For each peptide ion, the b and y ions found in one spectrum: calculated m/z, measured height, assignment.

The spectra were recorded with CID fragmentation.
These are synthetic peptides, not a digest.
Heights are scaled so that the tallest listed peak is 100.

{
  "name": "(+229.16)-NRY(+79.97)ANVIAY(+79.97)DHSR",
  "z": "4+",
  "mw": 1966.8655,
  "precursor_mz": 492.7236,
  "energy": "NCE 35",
  "MZ": [172.08, 175.12, 200.11, 250.66, 257.62, 262.15, 314.47, 344.21, 372.18, 379.14, 385.50, 399.21, 407.69, 409.18, 414.66, 464.72, 471.20, 500.31, 514.24, 520.73, 542.23, 569.58, 570.79, 577.75, 598.59, 606.31, 613.27, 727.83, 757.27, 785.34, 828.30, 928.42, 941.39, 1027.49],
  "abundance": [1.0, 5.0, 8.0, 2.0, 4.0, 14.0, 2.0, 3.0, 7.0, 11.0, 3.0, 17.0, 8.0, 2.0, 38.0, 52.0, 24.0, 45.0, 100.0, 1.0, 2.0, 14.0, 43.0, 1.0, 9.0, 19.0, 1.0, 2.0, 19.0, 17.0, 41.0, 4.0, 1.0, 2.0],
  "annotation": ["y4(3+)", "y1", "y3(2+)", "b2(2+)", "y4(2+)", "y2", "y7(3+)", "b1", "b3(2+)", "y5(2+)", "y9(3+)", "y3", "b4(2+)", "y10(3+)", "y6(2+)", "b5(2+)", "y7(2+)", "b2", "y4", "y8(2+)", "y12(3+)", "b11(3+)", "b7(2+)", "y9(2+)", "b12(3+)", "b8(2+)", "y10(2+)", "b9(2+)", "y5", "b10(2+)", "y6", "b5", "y7", "b6"]
}

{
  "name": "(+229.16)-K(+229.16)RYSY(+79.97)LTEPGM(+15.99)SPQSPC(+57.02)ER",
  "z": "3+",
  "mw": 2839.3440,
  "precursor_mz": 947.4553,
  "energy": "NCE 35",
  "MZ": [372.27, 453.80, 497.32, 561.24, 587.43, 618.83, 631.27, 648.28, 675.37, 725.90, 743.53, 776.34, 790.42, 838.94, 867.46, 873.39, 906.59, 924.37, 960.42, 967.89, 984.49, 993.62, 1033.02, 1097.04, 1107.46, 1127.47, 1140.56, 1164.48, 1189.09, 1236.65, 1261.53, 1269.10, 1333.62, 1349.74, 1390.57, 1450.79, 1491.62, 1579.83, 1604.70],
  "abundance": [3.0, 3.0, 2.0, 16.0, 3.0, 6.0, 13.0, 12.0, 11.0, 7.0, 3.0, 13.0, 100.0, 5.0, 11.0, 34.0, 5.0, 2.0, 12.0, 1.0, 2.0, 1.0, 1.0, 4.0, 3.0, 2.0, 2.0, 2.0, 1.0, 1.0, 47.0, 1.0, 8.0, 1.0, 3.0, 2.0, 2.0, 11.0, 2.0],
  "annotation": ["b2(2+)", "b3(2+)", "b4(2+)", "y4", "b1", "b5(2+)", "y11(2+)", "y5", "b6(2+)", "b7(2+)", "b2", "y6", "b8(2+)", "b9(2+)", "b10(2+)", "y7", "b3", "y15(2+)", "y8", "y16(2+)", "b12(2+)", "b4", "b13(2+)", "b14(2+)", "y9", "y18(2+)", "b15(2+)", "y10", "b16(2+)", "b5", "y11", "b17(2+)", "b18(2+)", "b6", "y12", "b7", "y13", "b8", "y14"]
}

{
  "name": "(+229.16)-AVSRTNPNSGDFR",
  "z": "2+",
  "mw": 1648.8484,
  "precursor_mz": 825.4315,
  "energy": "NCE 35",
  "MZ": [301.21, 322.19, 400.28, 487.31, 581.27, 625.80, 643.41, 664.84, 675.33, 738.38, 744.46, 792.36, 858.50, 906.41, 1007.45, 1069.60, 1213.65, 1328.68, 1475.74],
  "abundance": [1.0, 58.0, 2.0, 1.0, 1.0, 2.0, 3.0, 16.0, 1.0, 5.0, 2.0, 9.0, 5.0, 3.0, 4.0, 2.0, 1.0, 100.0, 4.0],
  "annotation": ["b1", "y2", "b2", "b3", "y5", "y11(2+)", "b4", "b11(2+)", "y12(2+)", "b12(2+)", "b5", "y7", "b6", "y8", "y9", "b8", "b10", "b11", "b12"]
}

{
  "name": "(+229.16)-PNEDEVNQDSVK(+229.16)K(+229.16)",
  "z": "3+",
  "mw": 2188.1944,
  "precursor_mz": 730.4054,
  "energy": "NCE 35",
  "MZ": [367.27, 376.28, 416.80, 441.27, 460.32, 517.83, 570.31, 581.86, 638.88, 685.34, 688.42, 733.53, 752.94, 810.45, 814.38, 832.60, 874.98, 907.47, 913.45, 919.63, 932.00, 1027.49, 1034.66, 1155.55, 1162.72, 1270.57, 1276.76],
  "abundance": [4.0, 30.0, 3.0, 2.0, 100.0, 7.0, 7.0, 7.0, 10.0, 28.0, 13.0, 2.0, 20.0, 12.0, 14.0, 4.0, 5.0, 24.0, 8.0, 10.0, 3.0, 5.0, 5.0, 3.0, 2.0, 32.0, 2.0],
  "annotation": ["y2(2+)", "y1", "y3(2+)", "b2", "y4(2+)", "y5(2+)", "b3", "y6(2+)", "y7(2+)", "b4", "y8(2+)", "y2", "y9(2+)", "y10(2+)", "b5", "y3", "y11(2+)", "b12(2+)", "b6", "y4", "y12(2+)", "b7", "y5", "b8", "y6", "b9", "y7"]
}

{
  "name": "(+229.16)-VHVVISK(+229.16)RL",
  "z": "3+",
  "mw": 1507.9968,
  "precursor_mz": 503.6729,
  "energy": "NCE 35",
  "MZ": [283.19, 329.24, 332.72, 366.75, 389.26, 423.29, 466.30, 472.83, 522.36, 565.37, 590.89, 611.41, 664.43],
  "abundance": [3.0, 3.0, 3.0, 1.0, 1.0, 2.0, 100.0, 4.0, 2.0, 4.0, 13.0, 2.0, 2.0],
  "annotation": ["b3(2+)", "b1", "b4(2+)", "y4(2+)", "b5(2+)", "y5(2+)", "b2", "y6(2+)", "y7(2+)", "b3", "y8(2+)", "b7(2+)", "b4"]
}

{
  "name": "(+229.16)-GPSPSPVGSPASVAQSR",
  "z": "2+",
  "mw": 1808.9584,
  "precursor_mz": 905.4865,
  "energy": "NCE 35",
  "MZ": [262.15, 287.19, 384.24, 390.21, 408.22, 461.25, 471.28, 480.25, 560.32, 568.33, 578.31, 621.83, 647.35, 655.36, 670.35, 713.87, 718.38, 752.41, 762.39, 815.44, 851.48, 908.50, 959.49, 995.54, 1058.56, 1092.59, 1155.61, 1163.63, 1242.64, 1250.66, 1339.70, 1349.73, 1420.76, 1426.73, 1523.78, 1548.82, 1635.85],
  "abundance": [1.0, 14.0, 3.0, 4.0, 2.0, 14.0, 42.0, 2.0, 9.0, 2.0, 9.0, 3.0, 13.0, 58.0, 7.0, 1.0, 4.0, 2.0, 11.0, 64.0, 51.0, 6.0, 71.0, 63.0, 8.0, 1.0, 100.0, 17.0, 14.0, 17.0, 90.0, 27.0, 16.0, 8.0, 40.0, 8.0, 16.0],
  "annotation": ["y2", "b1", "b2", "y3", "y8(2+)", "y4", "b3", "y10(2+)", "y5", "b4", "y12(2+)", "y13(2+)", "y6", "b5", "y14(2+)", "y15(2+)", "y7", "b6", "y16(2+)", "y8", "b7", "b8", "y10", "b9", "y11", "b10", "y12", "b11", "y13", "b12", "y14", "b13", "b14", "y15", "y16", "b15", "b16"]
}

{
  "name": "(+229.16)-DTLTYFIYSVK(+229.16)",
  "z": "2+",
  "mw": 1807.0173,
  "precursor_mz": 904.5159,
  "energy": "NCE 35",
  "MZ": [345.20, 376.28, 446.24, 475.34, 559.33, 562.38, 574.83, 660.38, 681.90, 725.44, 732.42, 823.44, 838.52, 970.51, 985.59, 1083.59, 1148.66, 1246.66, 1249.70, 1333.69, 1362.79, 1432.76, 1463.83],
  "abundance": [25.8, 87.9, 21.2, 25.8, 39.4, 39.4, 6.1, 53.0, 9.1, 100.0, 30.3, 63.6, 71.2, 83.3, 60.6, 78.8, 48.5, 30.3, 37.9, 21.2, 15.1, 19.7, 22.7],
  "annotation": ["b1", "y1", "b2", "y2", "b3", "y3", "y7(2+)", "b4", "y9(2+)", "y4", "y10(2+)", "b5", "y5", "b6", "y6", "b7", "y7", "b8", "y8", "b9", "y9", "b10", "y10"]
}

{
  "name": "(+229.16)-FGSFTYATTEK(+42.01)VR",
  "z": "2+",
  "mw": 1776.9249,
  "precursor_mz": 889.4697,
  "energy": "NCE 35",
  "MZ": [274.19, 377.24, 434.26, 444.29, 521.29, 555.79, 573.34, 668.36, 672.84, 674.38, 701.35, 752.88, 769.41, 775.43, 802.41, 846.47, 932.47, 1003.51, 1009.53, 1104.56, 1110.58, 1205.60, 1257.65, 1334.65, 1344.68, 1401.70, 1504.75, 1603.82],
  "abundance": [1.1, 69.0, 31.0, 55.2, 51.7, 4.6, 14.9, 48.3, 3.4, 23.0, 1.1, 14.9, 69.0, 49.4, 3.4, 85.1, 55.2, 67.8, 81.6, 44.8, 83.9, 16.1, 50.6, 50.6, 33.3, 100.0, 28.7, 35.6],
  "annotation": ["y2", "b1", "b2", "y3", "b3", "y9(2+)", "y4", "b4", "y11(2+)", "y5", "y12(2+)", "b11(2+)", "b5", "y6", "b12(2+)", "y7", "b6", "b7", "y8", "b8", "y9", "b9", "y10", "b10", "y11", "y12", "b11", "b12"]
}

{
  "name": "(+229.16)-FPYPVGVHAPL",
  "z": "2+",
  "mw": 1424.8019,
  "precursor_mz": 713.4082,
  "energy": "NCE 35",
  "MZ": [229.15, 300.19, 377.24, 437.25, 563.82, 593.34, 599.33, 637.35, 647.86, 789.46, 833.48, 890.50, 989.57, 1049.58, 1126.62, 1197.66],
  "abundance": [3.0, 2.0, 4.0, 2.0, 100.0, 1.0, 51.0, 4.0, 3.0, 2.0, 5.0, 6.0, 31.0, 5.0, 5.0, 9.0],
  "annotation": ["y2", "y3", "b1", "y4", "b8(2+)", "y6", "b9(2+)", "b3", "b10(2+)", "y8", "b5", "b6", "b7", "y10", "b8", "b9"]
}

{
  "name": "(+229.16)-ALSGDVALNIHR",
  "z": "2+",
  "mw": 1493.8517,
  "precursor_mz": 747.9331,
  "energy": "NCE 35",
  "MZ": [301.21, 312.18, 414.29, 425.26, 501.32, 539.30, 558.34, 597.83, 652.39, 660.88, 673.37, 723.43, 772.44, 822.49, 843.48, 937.52, 956.56, 994.54, 1070.60, 1081.57, 1183.69, 1194.66, 1320.75],
  "abundance": [25.0, 4.0, 19.0, 3.0, 12.0, 9.0, 5.0, 3.0, 11.0, 7.0, 100.0, 18.0, 13.0, 94.0, 20.0, 4.0, 13.0, 22.0, 22.0, 36.0, 22.0, 25.0, 22.0],
  "annotation": ["b1", "y2", "b2", "y3", "b3", "y4", "b4", "y11(2+)", "y5", "b11(2+)", "b5", "y6", "b6", "y7", "b7", "y8", "b8", "y9", "b9", "y10", "b10", "y11", "b11"]
}

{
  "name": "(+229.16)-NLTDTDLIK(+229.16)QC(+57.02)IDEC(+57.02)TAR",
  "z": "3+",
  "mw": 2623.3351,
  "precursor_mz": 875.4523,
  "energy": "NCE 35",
  "MZ": [344.21, 376.16, 432.70, 457.30, 507.23, 558.34, 576.74, 636.28, 673.37, 736.94, 751.30, 755.37, 774.42, 800.97, 811.91, 864.39, 868.46, 880.98, 889.45, 925.97, 937.53, 976.49, 995.04, 1002.53, 1024.42, 1034.01, 1059.56, 1084.53, 1115.61, 1139.58, 1141.07, 1152.48, 1190.10, 1225.62, 1472.87, 1509.74, 1760.96],
  "abundance": [10.0, 5.0, 1.0, 9.0, 14.0, 6.0, 3.0, 90.0, 44.0, 26.0, 7.0, 24.0, 3.0, 25.0, 8.0, 8.0, 31.0, 7.0, 44.0, 2.0, 12.0, 31.0, 100.0, 10.0, 11.0, 5.0, 22.0, 16.0, 8.0, 6.0, 10.0, 9.0, 10.0, 23.0, 1.0, 1.0, 1.0],
  "annotation": ["b1", "y6(2+)", "y7(2+)", "b2", "y4", "b3", "y9(2+)", "y5", "b4", "b9(2+)", "y6", "y10(2+)", "b5", "b10(2+)", "y11(2+)", "y7", "y12(2+)", "b11(2+)", "b6", "y13(2+)", "b12(2+)", "y14(2+)", "b13(2+)", "b7", "y8", "y15(2+)", "b14(2+)", "y16(2+)", "b8", "b15(2+)", "y17(2+)", "y9", "b16(2+)", "b17(2+)", "b9", "y10", "b11"]
}

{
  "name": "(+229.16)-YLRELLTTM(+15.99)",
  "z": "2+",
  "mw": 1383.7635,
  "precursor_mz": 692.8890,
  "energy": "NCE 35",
  "MZ": [509.32, 559.84, 610.37, 662.42, 1017.63, 1118.68],
  "abundance": [50.0, 50.0, 100.0, 50.0, 50.0, 25.0],
  "annotation": ["b6(2+)", "b7(2+)", "b8(2+)", "b3", "b6", "b7"]
}